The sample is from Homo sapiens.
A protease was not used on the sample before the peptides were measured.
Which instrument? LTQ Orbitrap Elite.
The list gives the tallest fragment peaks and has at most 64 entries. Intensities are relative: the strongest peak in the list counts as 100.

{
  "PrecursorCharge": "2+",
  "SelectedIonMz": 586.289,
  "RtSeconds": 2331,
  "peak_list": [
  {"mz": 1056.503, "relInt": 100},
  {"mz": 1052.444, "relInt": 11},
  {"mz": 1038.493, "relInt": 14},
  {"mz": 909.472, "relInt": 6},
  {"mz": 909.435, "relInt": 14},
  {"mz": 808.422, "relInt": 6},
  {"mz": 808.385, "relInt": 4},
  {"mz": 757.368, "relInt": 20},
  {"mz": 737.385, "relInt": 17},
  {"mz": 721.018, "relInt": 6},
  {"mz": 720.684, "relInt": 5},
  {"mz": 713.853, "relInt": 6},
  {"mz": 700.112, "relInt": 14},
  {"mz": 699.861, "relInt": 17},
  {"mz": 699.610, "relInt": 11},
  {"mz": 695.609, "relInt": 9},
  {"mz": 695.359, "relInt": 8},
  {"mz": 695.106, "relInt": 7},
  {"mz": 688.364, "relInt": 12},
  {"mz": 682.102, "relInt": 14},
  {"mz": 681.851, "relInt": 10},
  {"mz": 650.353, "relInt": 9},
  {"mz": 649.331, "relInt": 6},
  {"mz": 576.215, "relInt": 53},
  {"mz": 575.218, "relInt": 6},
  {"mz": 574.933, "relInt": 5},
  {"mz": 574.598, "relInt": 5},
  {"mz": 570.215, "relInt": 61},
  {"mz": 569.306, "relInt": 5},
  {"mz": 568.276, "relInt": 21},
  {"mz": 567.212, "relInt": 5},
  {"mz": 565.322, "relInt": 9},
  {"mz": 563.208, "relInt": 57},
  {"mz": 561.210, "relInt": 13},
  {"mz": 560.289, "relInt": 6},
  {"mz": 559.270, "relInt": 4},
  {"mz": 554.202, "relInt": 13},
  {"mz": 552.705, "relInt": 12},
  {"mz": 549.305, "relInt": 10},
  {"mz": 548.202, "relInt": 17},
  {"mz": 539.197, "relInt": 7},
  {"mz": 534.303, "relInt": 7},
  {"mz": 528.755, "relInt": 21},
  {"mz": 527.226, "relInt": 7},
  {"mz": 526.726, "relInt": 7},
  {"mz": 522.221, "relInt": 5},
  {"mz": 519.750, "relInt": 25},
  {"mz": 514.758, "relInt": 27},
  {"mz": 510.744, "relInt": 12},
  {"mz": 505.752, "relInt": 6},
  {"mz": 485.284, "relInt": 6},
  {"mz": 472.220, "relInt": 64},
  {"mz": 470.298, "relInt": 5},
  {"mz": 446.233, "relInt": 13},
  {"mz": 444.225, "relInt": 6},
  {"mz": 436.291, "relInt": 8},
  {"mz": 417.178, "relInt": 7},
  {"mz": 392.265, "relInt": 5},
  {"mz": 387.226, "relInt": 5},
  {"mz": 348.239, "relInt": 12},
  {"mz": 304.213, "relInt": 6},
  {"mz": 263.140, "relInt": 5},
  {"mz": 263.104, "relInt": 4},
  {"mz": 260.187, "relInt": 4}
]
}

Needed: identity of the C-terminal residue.
P = proline.

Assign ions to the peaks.
y2 263.14; y5 549.31; y6 650.35; y7 737.39; y8 808.42; y9 909.47; b2 263.10; b5 522.22; b8 808.39; b9 909.44; b10 1056.50; b10^2 528.76; y9-H2O^2 446.23; b4-H2O 417.18; b10-H2O 1038.49; b10-H2O^2 519.75

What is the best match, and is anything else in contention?
FDTASTGKTFP, probability 99%